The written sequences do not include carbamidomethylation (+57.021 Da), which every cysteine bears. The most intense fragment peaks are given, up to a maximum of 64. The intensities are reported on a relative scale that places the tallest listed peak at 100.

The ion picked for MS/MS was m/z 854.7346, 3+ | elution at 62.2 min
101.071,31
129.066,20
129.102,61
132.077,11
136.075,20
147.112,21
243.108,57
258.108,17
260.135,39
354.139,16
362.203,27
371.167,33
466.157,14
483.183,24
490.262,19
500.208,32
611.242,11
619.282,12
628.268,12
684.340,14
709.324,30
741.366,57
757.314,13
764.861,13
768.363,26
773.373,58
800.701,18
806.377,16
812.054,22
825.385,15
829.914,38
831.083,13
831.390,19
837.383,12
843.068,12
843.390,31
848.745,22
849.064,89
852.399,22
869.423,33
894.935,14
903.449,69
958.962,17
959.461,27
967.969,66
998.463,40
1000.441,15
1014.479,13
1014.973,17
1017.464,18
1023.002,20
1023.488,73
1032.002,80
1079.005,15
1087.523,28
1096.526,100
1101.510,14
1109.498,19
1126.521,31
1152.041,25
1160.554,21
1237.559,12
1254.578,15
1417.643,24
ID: AGNQEQEFLKYQQEQGGHQSQK
P(correct): 99%
Alternatives: none found
Mods: none; Mass error: -2.9 ppm; Bonds covered: 18 of 21; Residues whose order the peaks leave open: A1-G2, G17-H18, S20-Q21
Fragment assignments: y1+ 147.112, y3+ 362.203, y4+ 490.262, y6+ 684.340, y7+ 741.366, y8+ 869.423, y9+ 998.463, y10+ 1126.521, y11+ 1254.578, y12+ 1417.643, y12++ 709.324, y13++ 773.373, y14++ 829.914, y15++ 903.449, y16++ 967.969, y17++ 1032.002, y18++ 1096.526, y19++ 1160.554, y20+++ 812.054, b2+ 129.066, b3+ 243.108, b4+ 371.167, b5+ 500.208, b6+ 628.268, b7+ 757.314, b9+ 1017.464, y1-H2O+ 129.102, y8-NH3+ 852.399, y10-NH3+ 1109.498, y11-NH3+ 1237.559, y11-NH3++ 619.282, y13-NH3++ 764.861, y15-NH3++ 894.935, y16-H2O++ 958.962, y16-NH3++ 959.461, y17-H2O++ 1023.002, y17-NH3++ 1023.488, y18-H2O++ 1087.523, y19-NH3++ 1152.041, b4-NH3+ 354.139, b5-NH3+ 483.183, b6-NH3+ 611.242, b9-NH3+ 1000.441, a2+ 101.071, precursor-NH3+++ 849.064, internal-QE 258.108, imm(Y) 136.075

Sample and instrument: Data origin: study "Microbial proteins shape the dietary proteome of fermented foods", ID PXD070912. Conditions of this sample: material: tempeh; extract: SDS lysate, S-Trap tryptic peptides. Proteolysis: trypsin. Mass spectrometer: Orbitrap Exploris 480. Fragmentation method: HCD.